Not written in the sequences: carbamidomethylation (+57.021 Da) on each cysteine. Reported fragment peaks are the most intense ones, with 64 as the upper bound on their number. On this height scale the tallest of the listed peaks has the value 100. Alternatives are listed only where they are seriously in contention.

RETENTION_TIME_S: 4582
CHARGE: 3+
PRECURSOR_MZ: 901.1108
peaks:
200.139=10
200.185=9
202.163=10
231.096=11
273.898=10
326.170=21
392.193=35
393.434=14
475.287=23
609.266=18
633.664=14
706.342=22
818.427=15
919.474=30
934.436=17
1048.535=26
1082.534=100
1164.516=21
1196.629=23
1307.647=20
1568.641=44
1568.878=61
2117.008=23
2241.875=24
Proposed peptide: QVAM(+15.99)YPVETEITQLYTLDDSQLK, probability 90%
Calculated monoisotopic mass: 2700.3204 Da
Precursor error: -3.6 ppm
Intensity explained: 42%
Bond coverage: 7 of 22
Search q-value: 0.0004
Measured neutral mass: 2700.311 Da
Interpreted peaks: 200.14 a2, 326.17 int. PVE, 475.29 y4, 609.27 b5, 818.43 y7, 919.47 y8, 934.44 b8, 1082.53 y9, 1164.52 b10

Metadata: This one is from Schistosoma mansoni. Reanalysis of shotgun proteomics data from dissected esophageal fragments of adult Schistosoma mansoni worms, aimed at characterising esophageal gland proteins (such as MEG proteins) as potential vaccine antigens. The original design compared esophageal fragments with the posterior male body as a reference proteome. Digestion of the proteins employed trypsin. Run on Q Exactive HF.